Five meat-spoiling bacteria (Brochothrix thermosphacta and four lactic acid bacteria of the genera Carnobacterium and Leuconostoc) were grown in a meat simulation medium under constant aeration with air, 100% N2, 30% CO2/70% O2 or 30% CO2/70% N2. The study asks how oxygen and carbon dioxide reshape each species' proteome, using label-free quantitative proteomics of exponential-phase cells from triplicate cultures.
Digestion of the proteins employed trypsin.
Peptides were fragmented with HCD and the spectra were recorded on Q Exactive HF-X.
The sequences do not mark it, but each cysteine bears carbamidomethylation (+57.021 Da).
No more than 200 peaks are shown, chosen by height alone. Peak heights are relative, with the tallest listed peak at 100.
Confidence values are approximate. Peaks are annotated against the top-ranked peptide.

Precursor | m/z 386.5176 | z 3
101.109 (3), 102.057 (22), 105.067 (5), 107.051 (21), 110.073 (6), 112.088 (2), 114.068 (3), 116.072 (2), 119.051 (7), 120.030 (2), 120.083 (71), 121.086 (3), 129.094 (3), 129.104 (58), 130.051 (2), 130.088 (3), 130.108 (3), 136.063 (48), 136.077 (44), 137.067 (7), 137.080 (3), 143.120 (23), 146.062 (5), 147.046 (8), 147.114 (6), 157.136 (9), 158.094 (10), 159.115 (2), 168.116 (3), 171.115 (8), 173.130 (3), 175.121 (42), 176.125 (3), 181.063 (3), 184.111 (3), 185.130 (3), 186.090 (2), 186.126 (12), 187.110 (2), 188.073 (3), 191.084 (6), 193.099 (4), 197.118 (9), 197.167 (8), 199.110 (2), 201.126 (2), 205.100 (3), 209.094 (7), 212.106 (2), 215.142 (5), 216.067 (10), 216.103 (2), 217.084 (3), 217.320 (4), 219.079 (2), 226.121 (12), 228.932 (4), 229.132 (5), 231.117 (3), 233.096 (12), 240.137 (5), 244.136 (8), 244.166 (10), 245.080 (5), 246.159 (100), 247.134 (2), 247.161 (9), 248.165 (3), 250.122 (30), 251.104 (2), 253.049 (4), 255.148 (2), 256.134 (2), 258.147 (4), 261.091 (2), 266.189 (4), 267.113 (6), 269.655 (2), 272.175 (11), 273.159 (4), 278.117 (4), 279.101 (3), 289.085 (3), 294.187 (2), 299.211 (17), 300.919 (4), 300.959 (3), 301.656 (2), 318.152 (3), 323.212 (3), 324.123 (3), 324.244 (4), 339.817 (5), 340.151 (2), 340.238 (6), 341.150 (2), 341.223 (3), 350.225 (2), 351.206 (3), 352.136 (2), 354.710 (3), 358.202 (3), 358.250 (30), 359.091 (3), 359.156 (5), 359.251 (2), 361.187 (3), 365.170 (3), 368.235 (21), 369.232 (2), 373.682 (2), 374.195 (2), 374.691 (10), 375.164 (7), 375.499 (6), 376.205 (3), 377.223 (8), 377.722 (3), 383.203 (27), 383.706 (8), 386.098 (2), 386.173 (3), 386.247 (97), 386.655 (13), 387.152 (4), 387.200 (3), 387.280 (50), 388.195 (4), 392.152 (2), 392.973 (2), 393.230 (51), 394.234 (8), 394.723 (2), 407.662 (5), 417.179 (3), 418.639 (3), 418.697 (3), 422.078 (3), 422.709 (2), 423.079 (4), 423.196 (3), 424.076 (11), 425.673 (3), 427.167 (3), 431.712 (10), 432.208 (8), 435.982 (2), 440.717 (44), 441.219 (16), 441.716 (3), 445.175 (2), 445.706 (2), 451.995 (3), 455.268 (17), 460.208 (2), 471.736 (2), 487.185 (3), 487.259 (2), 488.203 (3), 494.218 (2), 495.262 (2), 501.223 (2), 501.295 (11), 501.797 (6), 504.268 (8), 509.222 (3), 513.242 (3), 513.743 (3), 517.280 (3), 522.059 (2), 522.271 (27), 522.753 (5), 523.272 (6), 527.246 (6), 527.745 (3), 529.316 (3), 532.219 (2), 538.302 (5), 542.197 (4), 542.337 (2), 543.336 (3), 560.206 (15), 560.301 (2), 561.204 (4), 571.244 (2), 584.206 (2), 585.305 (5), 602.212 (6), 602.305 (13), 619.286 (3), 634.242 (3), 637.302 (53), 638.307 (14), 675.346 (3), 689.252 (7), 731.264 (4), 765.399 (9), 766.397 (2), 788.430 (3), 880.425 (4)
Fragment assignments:
y1	175.121
y2	246.159
y3	393.230
y3++	197.118
y4	522.271
y5	637.302
y6	765.399
y6++	383.203
y7	880.425
y7++	440.717
b2	278.117
y1-NH3	158.094
y2-NH3	229.132
y3-NH3	376.205
y4-H2O	504.268
y5-H2O	619.286
y6-H2O++	374.195
y6-NH3++	374.691
y7-H2O++	431.712
y7-NH3++	432.208
y8-H2O++	513.242
b2-NH3	261.091
a2	250.122
int DE-CO	217.084
int DE	245.080
int YD-CO	251.104
int YD	279.101
int DEF	392.152
int DKDE	488.203
imm K	101.109
imm E	102.057
imm R-NH3	112.088
imm F	120.083
imm Y	136.077
imm F isotope	121.086
imm Y isotope	137.080
y1 isotope	176.125
y2 isotope	247.161
y2 2nd isotope	248.165
y6++ isotope	383.706
y3 isotope	394.234
y7++ isotope	441.219
y8-H2O++ isotope	513.743
y4 isotope	523.272
y5 isotope	638.307
y6 isotope	766.397
Proposed sequence: NYDKDEFAR, confident
PTMs: none
Chemical formula: C50H72N14O18
Calculated mass: 1156.5149 Da
Precursor mass error: +13.9 ppm
Cleavages seen: 7 of 8
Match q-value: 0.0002
Protein's organism: Carnobacterium maltaromaticum
Order not fixed by the main ion series: N1-Y2